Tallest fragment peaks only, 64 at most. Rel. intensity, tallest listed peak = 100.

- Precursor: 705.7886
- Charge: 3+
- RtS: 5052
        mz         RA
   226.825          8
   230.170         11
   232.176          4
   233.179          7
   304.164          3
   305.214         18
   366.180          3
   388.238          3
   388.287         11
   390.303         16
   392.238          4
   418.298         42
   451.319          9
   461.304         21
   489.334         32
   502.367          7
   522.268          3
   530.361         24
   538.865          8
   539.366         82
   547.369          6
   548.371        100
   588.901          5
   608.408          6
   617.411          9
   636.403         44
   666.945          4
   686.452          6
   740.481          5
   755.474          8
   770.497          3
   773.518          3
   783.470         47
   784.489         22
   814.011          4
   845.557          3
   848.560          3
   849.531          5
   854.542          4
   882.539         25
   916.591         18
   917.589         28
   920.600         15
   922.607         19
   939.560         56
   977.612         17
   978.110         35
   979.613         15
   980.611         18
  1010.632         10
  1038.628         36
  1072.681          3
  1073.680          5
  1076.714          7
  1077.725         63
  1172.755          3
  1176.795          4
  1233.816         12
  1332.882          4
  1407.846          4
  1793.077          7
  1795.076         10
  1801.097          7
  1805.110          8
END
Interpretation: [TMTpro]-IAFFVGVPK[TMTpro]PK[TMTpro] [high, 99%]
Modified residues: a TMTpro tag on the N-terminus, a TMTpro tag on K9 and a TMTpro tag on K11; Theoretical neutral mass: 2114.3438 Da; Protein match: Hypothetical abductin-like protein (Bd0834, Q6MPL5); Taxon: Bdellovibrio bacteriovorus; Residues the ladder does not order: P8-K9
Interpreted peaks:
304.164 FVG internal
305.214 cleaved tag
366.180 AFF internal
390.303 a1
418.298 b1
451.319 y1
489.334 b2
530.361 y2-H2O
539.366 y4++
548.371 y2
588.901 y5++
608.408 a3
617.411 y6++
636.403 b3
666.945 y7++
686.452 GVPK[TMTpro] internal
740.481 y8++
755.474 a4
783.470 b4
784.489 b9++
814.011 y9++
849.531 y10++
854.542 a5
882.539 b5
939.560 b6
1010.632 a7
1038.628 b7
1077.725 y4
1176.795 y5
1233.816 y6
1332.882 y7

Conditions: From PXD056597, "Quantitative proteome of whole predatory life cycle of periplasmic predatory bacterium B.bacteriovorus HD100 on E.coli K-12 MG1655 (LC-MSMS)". In terms of species, the sample is from Bdellovibrio bacteriovorus HD100. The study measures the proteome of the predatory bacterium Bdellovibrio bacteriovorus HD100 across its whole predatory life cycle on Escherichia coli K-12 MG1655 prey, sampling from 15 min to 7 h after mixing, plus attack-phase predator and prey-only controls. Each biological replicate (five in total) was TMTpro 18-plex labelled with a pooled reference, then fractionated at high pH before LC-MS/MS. Experimental condition: strain: HD100 and K-12 MG1655; material: cell pellet; genotype: wild type; medium: Ca/HEPES buffer. The protein sample was treated with trypsin for digestion. MS used: Orbitrap Fusion Lumos.